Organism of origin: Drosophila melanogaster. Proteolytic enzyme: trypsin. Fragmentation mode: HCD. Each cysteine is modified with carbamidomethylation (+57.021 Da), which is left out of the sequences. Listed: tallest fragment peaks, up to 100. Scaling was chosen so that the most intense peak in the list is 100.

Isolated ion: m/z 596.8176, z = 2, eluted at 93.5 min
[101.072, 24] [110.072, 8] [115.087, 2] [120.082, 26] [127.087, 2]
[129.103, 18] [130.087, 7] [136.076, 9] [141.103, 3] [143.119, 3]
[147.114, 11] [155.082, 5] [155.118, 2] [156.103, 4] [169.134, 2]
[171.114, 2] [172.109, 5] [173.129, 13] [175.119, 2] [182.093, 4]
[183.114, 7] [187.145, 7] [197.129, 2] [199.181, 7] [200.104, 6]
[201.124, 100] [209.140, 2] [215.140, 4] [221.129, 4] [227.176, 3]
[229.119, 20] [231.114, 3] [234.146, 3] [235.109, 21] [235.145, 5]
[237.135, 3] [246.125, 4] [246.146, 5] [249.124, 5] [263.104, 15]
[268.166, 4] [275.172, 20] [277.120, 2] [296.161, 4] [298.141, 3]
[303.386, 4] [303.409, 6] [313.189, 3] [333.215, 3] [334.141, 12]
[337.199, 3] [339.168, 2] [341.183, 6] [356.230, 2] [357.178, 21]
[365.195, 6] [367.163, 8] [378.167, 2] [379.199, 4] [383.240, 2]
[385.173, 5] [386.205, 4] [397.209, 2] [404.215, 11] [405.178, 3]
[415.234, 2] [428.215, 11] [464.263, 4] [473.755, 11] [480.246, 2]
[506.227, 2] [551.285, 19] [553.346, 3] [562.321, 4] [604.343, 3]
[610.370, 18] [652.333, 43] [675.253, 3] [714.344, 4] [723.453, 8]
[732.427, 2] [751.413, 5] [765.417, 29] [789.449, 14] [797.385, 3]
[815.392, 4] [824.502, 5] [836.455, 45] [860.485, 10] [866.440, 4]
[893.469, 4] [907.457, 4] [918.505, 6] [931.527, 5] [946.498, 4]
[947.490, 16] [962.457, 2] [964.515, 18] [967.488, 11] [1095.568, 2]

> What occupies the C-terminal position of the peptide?
That is lysine (K).

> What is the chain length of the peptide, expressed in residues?
It contains 11 residues.

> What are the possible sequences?
DIQAITFEGAK (0.99)

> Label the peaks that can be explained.
  101.07 imm Q
  120.08 imm F
  129.10 y1-H2O
  130.09 y1-NH3
  147.11 y1
  172.11 int. QA-CO
  187.15 int. IT-CO
  197.13 int. IT-H2O
  200.10 int. QA
  201.12 a2
  215.14 int. IT
  221.13 int. TF-CO
  229.12 b2
  231.11 int. TF-H2O
  249.12 int. TF
  275.17 y3
  277.12 int. FE
  313.19 int. IQA
  339.17 b3-H2O
  357.18 b3
  378.17 int. TFE
  386.21 y4-H2O
  404.22 y4
  428.22 b4
  473.76 y9-H2O 2+
  551.29 y5
  652.33 y6
  765.42 y7
  836.46 y8
  946.50 y9-H2O
  947.49 y9-NH3
  964.52 y9
Further peaks fit a co-eluting peptide: DFAAGGISAAVSK (2+, m/z 597.31): y2 234.15, b2 263.10, y3 333.22, b3 334.14, b4 405.18, y6 562.32, y8 732.43, y9 789.45, y10 860.49, y11 931.53